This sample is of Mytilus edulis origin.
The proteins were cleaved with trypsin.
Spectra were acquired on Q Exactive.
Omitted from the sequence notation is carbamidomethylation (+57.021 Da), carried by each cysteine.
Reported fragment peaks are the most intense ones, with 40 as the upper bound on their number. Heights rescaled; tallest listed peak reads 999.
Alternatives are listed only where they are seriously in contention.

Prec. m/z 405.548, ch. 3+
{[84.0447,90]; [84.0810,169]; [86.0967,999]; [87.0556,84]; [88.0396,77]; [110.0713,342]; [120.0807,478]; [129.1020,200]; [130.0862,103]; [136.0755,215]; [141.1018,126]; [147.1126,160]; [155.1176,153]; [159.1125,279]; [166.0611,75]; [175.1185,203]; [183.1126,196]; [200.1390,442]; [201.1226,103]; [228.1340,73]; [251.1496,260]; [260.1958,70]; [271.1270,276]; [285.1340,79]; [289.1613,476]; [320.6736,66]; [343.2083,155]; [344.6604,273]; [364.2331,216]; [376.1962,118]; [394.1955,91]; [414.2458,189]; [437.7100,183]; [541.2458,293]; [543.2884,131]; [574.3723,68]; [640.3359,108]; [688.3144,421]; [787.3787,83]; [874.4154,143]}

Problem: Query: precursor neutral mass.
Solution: (m/z − 1.00728) × 3 = 1213.622 Da.

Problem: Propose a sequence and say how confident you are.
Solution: NLISVFHDNR
Assignment confidence: confident
Other possibilities: none close

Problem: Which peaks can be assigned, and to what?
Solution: immonium L/I 86.10 | a1 87.06 | immonium D 88.04 | immonium H 110.07 | immonium F 120.08 | y1 175.12 | int. IS-H2O 183.11 | a2 200.14 | int. IS 201.12 | b2 228.13 | y4++ 271.13 | int. FH 285.13 | y2 289.16 | y5++ 344.66 | y6++ 394.20 | y7++ 437.71 | y4 541.25 | y5 688.31 | y6 787.38 | y7 874.42

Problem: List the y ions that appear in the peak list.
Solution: y1, y2, y4, y5, y6 and y7.

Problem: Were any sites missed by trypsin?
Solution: No.